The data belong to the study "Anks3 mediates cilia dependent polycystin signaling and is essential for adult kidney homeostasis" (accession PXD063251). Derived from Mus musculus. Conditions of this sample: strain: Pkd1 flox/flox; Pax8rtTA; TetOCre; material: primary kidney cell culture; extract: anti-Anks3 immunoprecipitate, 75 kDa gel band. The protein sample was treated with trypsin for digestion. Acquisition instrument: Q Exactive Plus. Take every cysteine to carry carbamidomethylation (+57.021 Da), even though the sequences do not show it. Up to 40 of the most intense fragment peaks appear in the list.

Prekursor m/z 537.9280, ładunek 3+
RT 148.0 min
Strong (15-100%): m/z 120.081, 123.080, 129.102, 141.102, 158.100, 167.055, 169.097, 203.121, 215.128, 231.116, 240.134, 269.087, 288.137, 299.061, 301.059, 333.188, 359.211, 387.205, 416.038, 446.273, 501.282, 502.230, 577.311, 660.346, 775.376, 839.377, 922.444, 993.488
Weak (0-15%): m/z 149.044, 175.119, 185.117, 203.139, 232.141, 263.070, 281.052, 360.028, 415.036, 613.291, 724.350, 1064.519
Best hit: MVGVPAAFDM[Oxidation]MLTGR
Posterior probability: 98%
Modified residues: oxidation on M10
Elemental formula: C69H114N18O20S3
Precursor mass error: +0.2 ppm
Matched intensity: 72%
Bonds covered: 10 of 14
Taxon: Mus musculus
Measured neutral mass: 1610.762 Da
Peak assignments:
imm F: 120.081
PA-CO internal: 141.102
PA internal: 169.097
y1: 175.119
a2: 203.121
y4-NH3++: 215.128
b2: 231.116
y2: 232.141
PAA internal: 240.134
DM[Oxidation] internal: 263.070
b3: 288.137
y3: 333.188
a4: 359.211
b4: 387.205
y4: 446.273
PAAFD internal: 502.230
y5: 577.311
y11++: 613.291
y6-CH4SO: 660.346
y6: 724.350
y7-CH4SO: 775.376
y7: 839.377
y8-CH4SO: 922.444
y9-CH4SO: 993.488
y10-CH4SO: 1064.519